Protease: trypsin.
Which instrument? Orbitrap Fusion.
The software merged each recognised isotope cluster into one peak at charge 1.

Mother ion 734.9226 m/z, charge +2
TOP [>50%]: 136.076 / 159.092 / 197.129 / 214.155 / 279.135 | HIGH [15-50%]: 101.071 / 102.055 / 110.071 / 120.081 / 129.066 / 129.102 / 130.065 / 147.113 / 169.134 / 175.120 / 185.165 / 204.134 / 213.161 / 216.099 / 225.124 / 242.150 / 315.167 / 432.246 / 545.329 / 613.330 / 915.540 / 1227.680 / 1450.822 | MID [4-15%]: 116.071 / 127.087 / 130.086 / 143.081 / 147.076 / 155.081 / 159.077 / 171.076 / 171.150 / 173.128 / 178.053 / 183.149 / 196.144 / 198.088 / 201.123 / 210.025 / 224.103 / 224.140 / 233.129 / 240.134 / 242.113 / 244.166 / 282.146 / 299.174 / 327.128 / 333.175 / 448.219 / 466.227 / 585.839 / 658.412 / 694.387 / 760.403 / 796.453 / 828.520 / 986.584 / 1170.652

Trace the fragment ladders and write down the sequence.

Precursor m/z 734.9226 at 2+ works out to 1467.831 Da neutral mass.

y-ion series, C-terminus onward, starting at 19.018 (water plus a proton):
y1 147.113: +128.095 = K
y2 204.134: +57.021 = G
y3 333.175: +129.041 = E
y4 432.246: +99.071 = V
y5 545.329: +113.083 = L/I
y6 658.412: +113.083 = L/I
y8 828.520: +170.108 = a gap (could be A + V, or G + L/I, in either order)
y9 915.540: +87.020 = S
y10 986.584: +71.044 = A
y(n) 1227.680: +241.096 = a gap, not read here
Spacing between the final y ion and MH+: 241.16 = a gap (could be L/I + Q, in either order)

b ions, from the N-terminus, starting at a proton (1.007):
b2 242.150: +241.143 = a gap (could be L/I + Q, in either order)
b3 299.174: +57.024 = G

Between the cleavages of b 299.174 and y 986.584, by the precursor mass: 184.09 = a gap (could be P + S, in either order)

The steps fix <gap 241.143>G<gap 184.09>AS<gap 170.108>LLVEGK, where a mass stands for residues that they leave open. Leu and Ile weigh the same, so both are written L.

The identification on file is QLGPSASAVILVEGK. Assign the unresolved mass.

QL weighs 241.143, for the gap of 241.143.
PS weighs 184.085, for the gap of 184.09.
AV weighs 170.106, for the gap of 170.108.
Its calculated mass is 1467.830 Da, and the precursor gives 1467.831.

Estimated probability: 99%
Explained peaks:
  101.071 a1
  102.055 immonium E
  129.102 y1-H2O
  130.086 y1-NH3
  147.113 y1
  204.134 y2
  214.155 a2
  224.103 int(GPS-H2O)
  224.140 b2-H2O
  225.124 b2-NH3
  242.113 int(GPS)
  242.150 b2
  282.146 b3-NH3
  299.174 b3
  315.167 y3-H2O
  333.175 y3
  432.246 y4
  466.227 b5-NH3
  545.329 y5
  585.839 y12^2
  658.412 y6
  828.520 y8
  915.540 y9
  986.584 y10
  1227.680 y13